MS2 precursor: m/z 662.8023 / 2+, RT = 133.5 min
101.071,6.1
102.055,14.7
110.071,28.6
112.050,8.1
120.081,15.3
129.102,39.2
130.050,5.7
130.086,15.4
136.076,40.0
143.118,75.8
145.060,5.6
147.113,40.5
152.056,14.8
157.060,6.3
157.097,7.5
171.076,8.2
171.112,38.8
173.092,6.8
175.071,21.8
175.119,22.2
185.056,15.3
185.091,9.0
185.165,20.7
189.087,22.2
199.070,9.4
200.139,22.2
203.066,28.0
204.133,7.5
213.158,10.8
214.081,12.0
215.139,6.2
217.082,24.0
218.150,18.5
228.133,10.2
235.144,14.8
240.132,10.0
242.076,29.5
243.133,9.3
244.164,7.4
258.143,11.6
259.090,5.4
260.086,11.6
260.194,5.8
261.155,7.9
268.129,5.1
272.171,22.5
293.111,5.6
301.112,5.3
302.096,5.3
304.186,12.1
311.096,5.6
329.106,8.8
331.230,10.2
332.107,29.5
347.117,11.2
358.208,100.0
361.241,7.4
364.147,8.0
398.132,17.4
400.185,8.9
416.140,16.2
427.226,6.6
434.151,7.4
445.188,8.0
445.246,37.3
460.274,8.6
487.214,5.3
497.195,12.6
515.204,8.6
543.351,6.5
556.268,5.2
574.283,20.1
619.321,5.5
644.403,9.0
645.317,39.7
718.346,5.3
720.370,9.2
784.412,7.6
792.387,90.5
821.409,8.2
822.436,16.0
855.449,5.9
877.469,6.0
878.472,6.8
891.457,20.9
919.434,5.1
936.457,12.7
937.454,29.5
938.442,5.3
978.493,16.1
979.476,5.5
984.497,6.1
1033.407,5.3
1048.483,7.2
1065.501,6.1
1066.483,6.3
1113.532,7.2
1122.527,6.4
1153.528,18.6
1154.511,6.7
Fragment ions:
| m/z | ion |
|---|---|
| 147.113 | y1 +K |
| 204.133 | y2 +G |
| 261.155 | y3 +G |
| 358.208 | y4 +P |
| 445.246 | y5 +S |
| 574.283 | y6 +E |
| 645.317 | y7 +A |
| 792.387 | y8 +F |
| 891.457 | y9 +V |
| 978.493 | y10 +S |
| 1065.501 | y11 +S |
| 1122.527 | y12 +G |
| 203.066 | b2 +DS |
| 260.086 | b3 +G |
| 347.117 | b4 +S |
| 434.151 | b5 +S |
| 129.102 | y1-H2O |
| 130.086 | y1-NH3 |
| 427.226 | y5-H2O |
| 556.268 | y6-H2O |
| 1048.483 | y11-NH3 |
| 185.056 | b2-H2O |
| 242.076 | b3-H2O |
| 329.106 | b4-H2O |
| 416.140 | b5-H2O |
| 515.204 | b6-H2O |
| 175.071 | a2 |
| 102.055 | Imm-E |
| 120.081 | Imm-F |
Putative IDs:
1) DSGSSVFAESPGGK (high)
Monoisotopic mass: 1323.5943 Da
Precursor mass error: -3.2 ppm
Matched intensity: 43%
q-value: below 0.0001
Protein: SRC kinase signaling inhibitor 1 (SRCIN1, F7FFT2)
Residues: 546-559

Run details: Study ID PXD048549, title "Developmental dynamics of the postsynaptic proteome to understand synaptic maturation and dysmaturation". Species in the dataset: Callithrix jacchus and Mus musculus. Sample conditions: health: normal; time: adult; extract: postsynaptic density fraction. The protease here was trypsin. MS2 spectra: HCD, acquired on Q Exactive HF-X.